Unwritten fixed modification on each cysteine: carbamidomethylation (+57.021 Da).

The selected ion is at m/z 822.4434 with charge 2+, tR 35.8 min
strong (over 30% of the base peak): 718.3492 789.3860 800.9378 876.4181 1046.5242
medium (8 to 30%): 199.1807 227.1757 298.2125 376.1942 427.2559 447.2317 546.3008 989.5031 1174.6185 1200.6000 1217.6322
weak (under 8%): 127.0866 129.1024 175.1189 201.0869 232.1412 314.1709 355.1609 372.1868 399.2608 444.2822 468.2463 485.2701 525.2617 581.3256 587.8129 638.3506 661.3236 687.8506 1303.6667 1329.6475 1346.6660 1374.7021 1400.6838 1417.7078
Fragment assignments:
| m/z | ion |
|---|---|
| 1046.5242 | y12+ |
| 876.4181 | y10+ |
| 718.3492 | y8+ |
| 789.3860 | y9+ |
| 227.1757 | b2+ |
| 989.5031 | y11+ |
| 199.1807 | a2+ |
| 546.3008 | y6+ |
| 298.2125 | b3+ |
| 447.2317 | y5+ |
| 376.1942 | y4+ |
| 1217.6322 | y13+ |
| 427.2559 | b4+ |
| 1200.6000 | y13-NH3+ |
| 201.0869 | int AE |
| 372.1868 | int AEK(carb) |
| 1400.6838 | y15-NH3+ |
| 638.3506 | b6-NH3+ |
| 661.3236 | y7+ |
| 232.1412 | y2+ |
| 1417.7078 | y15+ |
| 314.1709 | int LAE |
| 175.1189 | y1+ |
| 399.2608 | a4+ |
| 581.3256 | b5-NH3+ |
| 1329.6475 | y14-NH3+ |
| 485.2701 | int LAEK(carb) |
| 1346.6660 | y14+ |
ID: LLAEK(carb)GLSAGDVAGSGR
Conf.: 90%
Chemical formula: C68H118N22O25; Cleavages seen: 14 of 16; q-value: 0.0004; Observed mass: 1642.872 Da; Order not shown by the fragments: G14-S15

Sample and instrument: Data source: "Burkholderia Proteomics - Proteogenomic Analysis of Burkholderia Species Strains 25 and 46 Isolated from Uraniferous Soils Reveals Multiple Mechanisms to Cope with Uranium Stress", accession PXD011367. The sample under study is from Burkholderia sp. H5.7(2011). The sample: strain: SRS-46; genome: SAMN08567954; material: cells; treatment: untreated (no uranium); dose: 0 µM uranium; time: 1 day; medium: 4 M medium with 0.04% yeast extract. Protein cleavage by trypsin. Mass spectrometer used: Q Exactive.